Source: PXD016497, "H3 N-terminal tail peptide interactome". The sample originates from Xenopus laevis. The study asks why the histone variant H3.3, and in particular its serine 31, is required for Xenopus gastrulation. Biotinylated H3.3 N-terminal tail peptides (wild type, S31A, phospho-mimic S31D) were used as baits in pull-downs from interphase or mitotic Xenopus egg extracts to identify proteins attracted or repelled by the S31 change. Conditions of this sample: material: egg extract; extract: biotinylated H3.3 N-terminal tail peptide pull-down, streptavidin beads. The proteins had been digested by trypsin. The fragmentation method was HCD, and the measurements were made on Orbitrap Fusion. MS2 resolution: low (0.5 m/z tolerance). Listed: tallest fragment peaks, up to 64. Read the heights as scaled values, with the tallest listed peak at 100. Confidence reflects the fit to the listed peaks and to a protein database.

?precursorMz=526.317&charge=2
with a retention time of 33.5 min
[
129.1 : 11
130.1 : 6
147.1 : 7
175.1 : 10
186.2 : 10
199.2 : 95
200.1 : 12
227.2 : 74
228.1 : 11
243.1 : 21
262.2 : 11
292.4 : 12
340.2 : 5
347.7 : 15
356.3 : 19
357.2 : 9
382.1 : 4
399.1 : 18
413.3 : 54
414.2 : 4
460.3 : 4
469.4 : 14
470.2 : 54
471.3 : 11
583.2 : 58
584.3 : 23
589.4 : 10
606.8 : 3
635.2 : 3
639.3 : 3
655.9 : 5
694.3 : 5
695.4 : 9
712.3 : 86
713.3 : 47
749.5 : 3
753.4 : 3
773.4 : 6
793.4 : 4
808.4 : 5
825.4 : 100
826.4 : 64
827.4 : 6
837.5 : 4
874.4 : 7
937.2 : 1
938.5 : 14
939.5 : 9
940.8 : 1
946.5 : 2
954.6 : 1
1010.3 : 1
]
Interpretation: LLIELAHSR 0.99
Mods: none
Molecular formula: C47H82N14O13
Source protein: Glucose-6-phosphate isomerase (gpi.L, A0A1L8GL32)
Location: 66-74
Protein's organism: Xenopus laevis
Peak identities:
y1	175.1
a2	199.2
b2	227.2
y2	262.2
y5²⁺	292.4
b3	340.2
y6-H2O²⁺	347.7
y3-NH3	382.1
y3	399.1
y7²⁺	413.3
y4	470.2
y4 iso1	471.3
y5	583.2
y5 iso1	584.3
b6-H2O	635.2
y6-H2O	694.3
y6-NH3	695.4
y6	712.3
y6 iso1	713.3
b7-NH3	773.4
y7-NH3	808.4
y7	825.4
y7 iso1	826.4
y8	938.5
y8 iso1	939.5